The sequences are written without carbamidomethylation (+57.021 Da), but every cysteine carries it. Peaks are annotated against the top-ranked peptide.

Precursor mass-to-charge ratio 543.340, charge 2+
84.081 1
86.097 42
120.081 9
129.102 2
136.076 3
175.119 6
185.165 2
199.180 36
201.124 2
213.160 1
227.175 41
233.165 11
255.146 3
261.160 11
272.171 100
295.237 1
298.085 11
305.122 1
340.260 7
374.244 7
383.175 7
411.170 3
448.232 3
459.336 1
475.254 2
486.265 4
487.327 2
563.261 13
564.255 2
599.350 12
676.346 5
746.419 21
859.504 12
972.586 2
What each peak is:
y1 +R	175.12
y2 +P	272.17
y4 +VD	486.27
y5 +L	599.35
y6 +F	746.42
y7 +I	859.50
y8 +L	972.59
b2 +LL	227.18
b3 +I	340.26
b4 +F	487.33
y2-17	255.15
a2	199.18
a4	459.34
internal-LV-28	185.17
internal-LV	213.16
internal-IF-28	233.17
internal-IF	261.16
internal-LIF	374.24
internal-FLVD	475.25
imm L/I	86.10
imm F	120.08
Top candidate: LLIFLVDPR
Estimated confidence: 99%
Chemical formula: C53H88N12O12
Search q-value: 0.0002
Source protein: Cytochrome P450 (PSYICH_LOCUS5171, A0A9P0CLY5)
Location: 97-105
Organism: Psylliodes chrysocephalus
Order taken from the database: V6-D7

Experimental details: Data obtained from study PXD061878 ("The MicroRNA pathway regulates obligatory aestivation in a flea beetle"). In terms of species, the sample is from Psylliodes chrysocephalus. Sample conditions: material: whole body, adult females (pool of 4). Cleavage enzyme: trypsin. Acquired on Q Exactive with HCD.